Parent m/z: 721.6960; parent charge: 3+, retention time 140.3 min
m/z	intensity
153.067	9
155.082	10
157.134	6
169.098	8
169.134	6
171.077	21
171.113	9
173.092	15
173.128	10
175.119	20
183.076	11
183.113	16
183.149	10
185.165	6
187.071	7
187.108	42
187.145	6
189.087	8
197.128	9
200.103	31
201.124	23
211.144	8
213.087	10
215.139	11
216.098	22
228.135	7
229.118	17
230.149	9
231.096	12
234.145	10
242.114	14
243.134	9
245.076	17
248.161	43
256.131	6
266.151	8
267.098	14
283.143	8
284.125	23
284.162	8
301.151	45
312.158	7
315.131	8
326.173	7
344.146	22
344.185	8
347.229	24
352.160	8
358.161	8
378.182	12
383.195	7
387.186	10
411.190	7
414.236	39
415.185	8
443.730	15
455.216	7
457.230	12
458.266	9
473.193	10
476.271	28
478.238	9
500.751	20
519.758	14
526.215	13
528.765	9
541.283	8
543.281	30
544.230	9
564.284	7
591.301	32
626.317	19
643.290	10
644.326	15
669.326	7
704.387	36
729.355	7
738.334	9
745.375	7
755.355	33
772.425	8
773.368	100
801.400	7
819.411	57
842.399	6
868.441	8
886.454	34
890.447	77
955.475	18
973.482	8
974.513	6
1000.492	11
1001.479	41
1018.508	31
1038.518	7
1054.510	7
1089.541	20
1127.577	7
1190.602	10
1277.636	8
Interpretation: NK[Carboxymethyl]LETELSTAQADLDEVTK
Estimated probability: 70%
Close rivals: another sequence or form [30%]
Annotated peaks: internal TA-H2O = 155.082, internal ST-H2O = 171.077, internal TA = 173.092, internal LS-CO = 173.128, internal LS-H2O = 183.113, internal AD = 187.071, internal ST = 189.087, internal AQ = 200.103, internal LS = 201.124, internal ET-H2O = 213.087, internal LE-CO = 215.139, internal DL = 229.118, y2-H2O = 230.149, internal ET = 231.096, internal LE = 243.134, internal DE = 245.076, y2 = 248.161, b2-H2O = 283.143, b2-NH3 = 284.125, b2 = 301.151, internal QAD = 315.131, internal DLD = 344.146, y6-NH3++ = 344.185, y3 = 347.229, internal LDE = 358.161, b6-H2O++ = 378.182, b6++ = 387.186, b3 = 414.236, internal ADLD = 415.185, b7++ = 443.730, internal LDEV = 457.230, y4-H2O = 458.266, y4 = 476.271, b8-H2O++ = 478.238, y9-H2O++ = 500.751, b9-H2O++ = 528.765, b4 = 543.281, b10-H2O++ = 564.284, y5 = 591.301, b5-H2O = 626.317, b5 = 644.326, y6 = 704.387, a6 = 745.375, b6-H2O = 755.355, b6 = 773.368, y7-H2O = 801.400, y7 = 819.411, b7-H2O = 868.441, b7 = 886.454, y8 = 890.447, b8-H2O = 955.475, b8 = 973.482, y9-H2O = 1000.492, y9-NH3 = 1001.479, y9 = 1018.508, y10 = 1089.541, y11 = 1190.602, y12 = 1277.636

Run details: Species in the dataset: Caenorhabditis elegans and Homo sapiens. The digesting enzyme was trypsin. Instrument: Q Exactive HF (fragmentation by HCD).